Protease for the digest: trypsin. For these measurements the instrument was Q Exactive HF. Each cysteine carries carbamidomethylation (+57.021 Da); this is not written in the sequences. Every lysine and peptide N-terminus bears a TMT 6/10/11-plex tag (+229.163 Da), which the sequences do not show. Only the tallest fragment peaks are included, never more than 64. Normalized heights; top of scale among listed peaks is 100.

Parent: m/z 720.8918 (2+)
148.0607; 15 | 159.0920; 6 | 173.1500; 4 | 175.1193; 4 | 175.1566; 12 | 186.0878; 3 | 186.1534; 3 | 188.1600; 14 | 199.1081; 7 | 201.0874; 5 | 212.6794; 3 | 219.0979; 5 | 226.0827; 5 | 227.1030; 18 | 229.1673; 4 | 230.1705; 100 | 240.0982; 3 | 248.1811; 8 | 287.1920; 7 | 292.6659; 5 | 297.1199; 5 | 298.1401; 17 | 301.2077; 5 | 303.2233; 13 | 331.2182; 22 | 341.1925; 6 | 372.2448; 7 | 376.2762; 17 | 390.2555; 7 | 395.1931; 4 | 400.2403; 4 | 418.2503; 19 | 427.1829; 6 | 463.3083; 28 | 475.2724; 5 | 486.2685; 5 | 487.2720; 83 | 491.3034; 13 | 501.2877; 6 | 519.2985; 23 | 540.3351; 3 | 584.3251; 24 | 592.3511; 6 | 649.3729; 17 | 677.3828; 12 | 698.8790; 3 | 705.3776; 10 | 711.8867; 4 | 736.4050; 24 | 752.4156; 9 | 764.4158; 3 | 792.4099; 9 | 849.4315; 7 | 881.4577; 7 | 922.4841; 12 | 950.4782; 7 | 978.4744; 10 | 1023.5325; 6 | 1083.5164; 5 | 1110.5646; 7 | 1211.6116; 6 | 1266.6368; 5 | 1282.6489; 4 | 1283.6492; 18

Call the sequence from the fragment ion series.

In neutral form, the 2+ precursor at m/z 720.8918 has a mass of 1439.769 Da.

Beginning at water plus a proton (19.018), read the y ions from the C-terminus:
y1 376.2762: +357.2584 = K(+229.16)
y2 463.3083: +87.0321 = S
y3 592.3511: +129.0428 = E
y4 649.3729: +57.0218 = G
y5 736.4050: +87.0321 = S
y6 922.4841: +186.0791 = W
y7 1023.5325: +101.0484 = T
y8 1110.5646: +87.0321 = S
Step from the final y ion to the whole peptide (MH+): 330.21 = T with the terminal +229.16

b series, N-terminal residue first, counted from a proton (1.007):
b1 331.2182: +330.2109 = T with the terminal +229.16
b2 418.2503: +87.0321 = S
b3 519.2985: +101.0482 = T
b4 705.3776: +186.0791 = W
b5 792.4099: +87.0323 = S
b6 849.4315: +57.0216 = G
b7 978.4744: +129.0429 = E
Gap from the last b ion to MH+ - H2O: 444.29 = a gap, perhaps K(+229.16) + S

Matched peptide: TSTWSGESK. Calculated mass: 1439.766 Da.

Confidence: almost certain
Annotated peaks:
immonium W	159.0920
whole tag	230.1705
a(1)	303.2233
b(1)	331.2182
y(1)	376.2762
a(2)	390.2555
b(2)-H2O	400.2403
b(2)	418.2503
y(2)	463.3083
a(3)	491.3034
b(3)-H2O	501.2877
b(3)	519.2985
y(3)	592.3511
y(4)	649.3729
a(4)	677.3828
b(4)	705.3776
p-H2O^2	711.8867
y(5)	736.4050
a(5)	764.4158
b(5)	792.4099
b(6)	849.4315
y(6)	922.4841
a(7)	950.4782
b(7)	978.4744
y(7)	1023.5325
y(8)	1110.5646